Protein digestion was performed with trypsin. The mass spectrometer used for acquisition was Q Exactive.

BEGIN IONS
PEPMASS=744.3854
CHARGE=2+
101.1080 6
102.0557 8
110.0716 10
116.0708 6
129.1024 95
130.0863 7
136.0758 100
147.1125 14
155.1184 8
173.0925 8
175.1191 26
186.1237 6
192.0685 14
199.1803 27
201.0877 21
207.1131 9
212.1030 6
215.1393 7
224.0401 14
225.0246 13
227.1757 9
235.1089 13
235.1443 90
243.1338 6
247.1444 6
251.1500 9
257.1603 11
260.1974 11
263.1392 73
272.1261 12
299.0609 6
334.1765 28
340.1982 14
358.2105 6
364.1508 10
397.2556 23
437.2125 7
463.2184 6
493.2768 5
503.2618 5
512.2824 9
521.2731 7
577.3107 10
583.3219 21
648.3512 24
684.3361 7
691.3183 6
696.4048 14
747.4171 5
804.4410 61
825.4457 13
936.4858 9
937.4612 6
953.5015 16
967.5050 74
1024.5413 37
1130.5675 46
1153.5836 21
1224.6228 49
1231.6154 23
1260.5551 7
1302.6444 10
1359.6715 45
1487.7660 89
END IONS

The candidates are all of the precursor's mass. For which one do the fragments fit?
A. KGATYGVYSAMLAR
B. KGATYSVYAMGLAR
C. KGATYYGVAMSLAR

Final answer: C, KGATYYGVAMSLAR.

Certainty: 99%
Assigned peaks: imm. Y = 136.0758 | p = 1487.7660 | y9 = 967.5050 | y8 = 804.4410 | y10 = 1130.5675 | y13 = 1359.6715 | y1 = 175.1191 | y6 = 648.3512 | y11 = 1231.6154 | b4-H2O = 340.1982 | b3 = 257.1603 | y5 = 577.3107 | y12 = 1302.6444 | b5 = 521.2731 | b6 = 684.3361 | a1 = 101.1080 | b2 = 186.1237 | b4 = 358.2105 | a5 = 493.2768 | b5-H2O = 503.2618 | y7 = 747.4171